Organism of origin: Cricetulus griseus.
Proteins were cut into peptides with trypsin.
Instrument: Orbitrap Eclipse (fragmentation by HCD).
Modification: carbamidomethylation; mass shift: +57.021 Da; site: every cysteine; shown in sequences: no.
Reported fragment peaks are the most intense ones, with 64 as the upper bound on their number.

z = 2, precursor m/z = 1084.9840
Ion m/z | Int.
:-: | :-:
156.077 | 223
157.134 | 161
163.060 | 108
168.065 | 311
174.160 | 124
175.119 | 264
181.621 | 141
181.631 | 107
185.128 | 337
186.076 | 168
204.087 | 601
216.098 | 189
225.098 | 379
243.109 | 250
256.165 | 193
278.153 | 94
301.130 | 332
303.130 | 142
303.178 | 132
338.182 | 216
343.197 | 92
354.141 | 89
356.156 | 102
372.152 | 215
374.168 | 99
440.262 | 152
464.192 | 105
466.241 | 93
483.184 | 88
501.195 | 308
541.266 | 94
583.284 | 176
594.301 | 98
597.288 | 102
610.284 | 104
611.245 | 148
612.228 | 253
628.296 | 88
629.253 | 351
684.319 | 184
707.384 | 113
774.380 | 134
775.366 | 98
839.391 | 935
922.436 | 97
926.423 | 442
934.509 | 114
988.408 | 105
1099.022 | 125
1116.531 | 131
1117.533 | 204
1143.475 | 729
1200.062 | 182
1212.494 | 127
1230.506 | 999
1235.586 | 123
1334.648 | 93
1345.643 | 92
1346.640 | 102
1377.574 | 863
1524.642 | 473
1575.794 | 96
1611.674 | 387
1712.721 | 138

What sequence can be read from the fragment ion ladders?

At charge 2+, a precursor m/z of 1084.9840 gives a neutral mass of 2167.953 Da.

The y series is read from the C-terminus and starts from water plus a proton (19.018):
y1 156.077: +137.059 = H
y2 243.109: +87.032 = S
y3 372.152: +129.043 = E
y4 501.195: +129.043 = E
y5 629.253: +128.058 = Q
y7 839.391: +210.138 = a gap consistent with L/I + P
y8 926.423: +87.032 = S
y10 1143.475: +217.052 = a gap consistent with C(+57.02) + G
y11 1230.506: +87.031 = S
y12 1377.574: +147.068 = F
y13 1524.642: +147.068 = F
y14 1611.674: +87.032 = S
y15 1712.721: +101.047 = T
MH+ exceeds the last y ion by 456.24, corresponding to an unresolved gap

The b series is read from the N-terminus and starts from a proton (1.007):
b2 185.128: +184.121 = a gap consistent with A + L/I
b3 256.165: +71.037 = A
b4 343.197: +87.032 = S

Across the two ladders, b 343.197 to the complement of y 1712.721: 114.05 = N

From these steps alone: (184.121 Da)ASNTSFFS(217.052 Da)S(210.138 Da)QEESH.

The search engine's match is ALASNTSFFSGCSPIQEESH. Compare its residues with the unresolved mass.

The gap of 184.121 is AL, calculated 184.121.
The gap of 217.052 is GC[Carbamidomethyl], calculated 217.052.
The gap of 210.138 is PI, calculated 210.137.
Total: 2167.948 Da calculated, 2167.953 Da from the precursor.

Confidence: 99%
Ion assignments: 156.08 = y1; 157.13 = a2; 185.13 = b2; 216.10 = internal NT; 225.10 = y2-H2O; 243.11 = y2; 256.17 = b3; 303.13 = internal SNT; 343.20 = b4; 354.14 = y3-H2O; 372.15 = y3; 374.17 = internal ASNT; 483.18 = y4-H2O; 501.20 = y4; 541.27 = b6-NH3; 597.29 = internal PIQEE; 611.25 = y5-H2O; 612.23 = y5-NH3; 628.30 = b7-NH3; 629.25 = y5; 684.32 = internal PIQEES; 774.38 = b8-H2O; 775.37 = b8-NH3; 839.39 = y7; 922.44 = b9-NH3; 926.42 = y8; 1143.48 = y10; 1212.49 = y11-H2O; 1230.51 = y11; 1377.57 = y12; 1524.64 = y13; 1611.67 = y14; 1712.72 = y15